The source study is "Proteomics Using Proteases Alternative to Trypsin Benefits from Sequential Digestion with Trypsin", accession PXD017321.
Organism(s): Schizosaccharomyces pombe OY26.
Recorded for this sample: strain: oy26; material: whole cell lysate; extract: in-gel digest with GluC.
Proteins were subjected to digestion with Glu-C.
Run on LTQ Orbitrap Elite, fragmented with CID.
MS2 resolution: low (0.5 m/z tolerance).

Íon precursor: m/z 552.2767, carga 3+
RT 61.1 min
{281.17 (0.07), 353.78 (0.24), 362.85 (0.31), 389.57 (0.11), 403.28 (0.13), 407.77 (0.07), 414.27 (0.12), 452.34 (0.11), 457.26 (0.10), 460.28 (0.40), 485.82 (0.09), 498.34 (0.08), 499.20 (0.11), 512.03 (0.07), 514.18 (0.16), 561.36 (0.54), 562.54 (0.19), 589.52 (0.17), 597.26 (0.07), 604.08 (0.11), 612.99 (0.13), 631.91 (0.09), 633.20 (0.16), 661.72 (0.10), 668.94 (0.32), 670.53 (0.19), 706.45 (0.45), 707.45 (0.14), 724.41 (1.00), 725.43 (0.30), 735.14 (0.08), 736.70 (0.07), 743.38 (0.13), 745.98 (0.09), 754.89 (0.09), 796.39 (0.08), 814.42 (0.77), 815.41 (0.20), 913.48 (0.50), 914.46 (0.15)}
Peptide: EGEDTTKAVYTAKLE (99%)
Mods: none
Monoisotopic mass: 1653.8097 Da
Cleavages seen: 7 of 14
Source protein: Heat shock protein homolog pss1 (pss1, O59838)
Protein positions: 624-638
Taxon: Schizosaccharomyces pombe
Residues whose order the peaks leave open: E1-G2, K7-V9, A12-E15
What each peak is:
460.28: y4
561.36: y5
281.17: y5^2+
724.41: y6
362.85: y6^2+
512.03: y9^2+
612.99: y11^2+
670.53: y12^2+
735.14: y13^2+
633.20: b6
706.45: y6-18
514.18: b5-18
743.38: b7-18
814.42: b8-18
407.77: b8-18^2+
913.48: b9-18
457.26: b9-18^2+
589.52: b11-18^2+
707.45: y6-18 iso1
725.43: y6 iso1
815.41: b8-18 iso1
914.46: b9-18 iso1